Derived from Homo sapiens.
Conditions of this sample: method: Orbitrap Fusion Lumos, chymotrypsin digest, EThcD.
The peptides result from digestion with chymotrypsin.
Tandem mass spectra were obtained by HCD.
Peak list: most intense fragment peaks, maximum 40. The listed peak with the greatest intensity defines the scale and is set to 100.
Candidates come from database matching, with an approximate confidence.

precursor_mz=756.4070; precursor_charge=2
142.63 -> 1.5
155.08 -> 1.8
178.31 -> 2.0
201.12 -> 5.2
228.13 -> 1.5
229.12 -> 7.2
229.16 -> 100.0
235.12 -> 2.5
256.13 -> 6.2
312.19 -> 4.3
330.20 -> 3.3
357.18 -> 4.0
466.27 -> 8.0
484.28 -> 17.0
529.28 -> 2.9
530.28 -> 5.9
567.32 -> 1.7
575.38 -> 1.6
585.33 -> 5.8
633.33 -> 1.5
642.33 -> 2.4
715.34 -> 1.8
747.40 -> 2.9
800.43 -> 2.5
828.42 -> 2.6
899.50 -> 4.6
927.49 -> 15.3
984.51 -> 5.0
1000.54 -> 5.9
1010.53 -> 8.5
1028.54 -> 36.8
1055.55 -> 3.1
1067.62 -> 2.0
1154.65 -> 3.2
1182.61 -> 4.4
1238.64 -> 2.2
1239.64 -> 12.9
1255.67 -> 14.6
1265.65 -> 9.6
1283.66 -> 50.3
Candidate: VEESGGRLVTPTGPL [fair]
Precursor neutral mass: 1510.799 Da
Peaks accounted for:
* 229.16 = y2
* 484.28 = y5
* 585.33 = y6
* 1067.62 = y11
* 1154.65 = y12
* 229.12 = b2
* 715.34 = b7
* 828.42 = b8
* 927.49 = b9
* 1028.54 = b10
* 1283.66 = b13
* 642.33 = b13++
* 466.27 = y5-H2O
* 567.32 = y6-H2O
* 1010.53 = b10-H2O
* 1265.65 = b13-H2O
* 633.33 = b13-H2O++
* 201.12 = a2
* 800.43 = a8
* 899.50 = a9
* 1000.54 = a10
* 1255.67 = a13
* 747.40 = prec-H2O++
* 155.08 = GP internal
* 256.13 = PTG internal
* 357.18 = TPTG internal